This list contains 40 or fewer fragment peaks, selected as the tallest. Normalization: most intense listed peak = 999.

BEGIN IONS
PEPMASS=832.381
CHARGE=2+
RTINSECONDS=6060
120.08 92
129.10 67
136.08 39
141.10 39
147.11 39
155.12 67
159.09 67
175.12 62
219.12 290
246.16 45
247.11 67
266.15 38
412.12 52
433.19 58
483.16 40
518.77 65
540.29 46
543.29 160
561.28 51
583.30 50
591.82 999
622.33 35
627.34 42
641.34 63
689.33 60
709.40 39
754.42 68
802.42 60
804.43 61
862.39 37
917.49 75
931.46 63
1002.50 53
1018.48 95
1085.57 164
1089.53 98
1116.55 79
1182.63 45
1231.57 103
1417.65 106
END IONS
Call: M(ox)VWDNAEIQWEAR 99%
Molecular formula: C73H106N20O23S | Monoisotopic mass: 1662.7460 Da | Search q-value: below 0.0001 | Source protein: Ecto-ADP-ribosyltransferase 3 (Art3, Q8R2G4) | Order taken from the database: M1-V2, W10-E11
Peak labels:
mz,ion
159.09,imm. W
175.12,y1
219.12,a2
246.16,y2
247.11,b2
433.19,b3
561.28,y4
689.33,y5
802.42,y6
931.46,y7
1002.50,y8
1116.55,y9
1231.57,y10
1417.65,y11

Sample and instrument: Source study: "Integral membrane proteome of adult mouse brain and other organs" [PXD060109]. The material is from Mus musculus. Conditions of this sample: genotype: wild type; material: heart; extract: integral membrane fraction (carbonate-extracted); time: adult. The sample was digested using trypsin.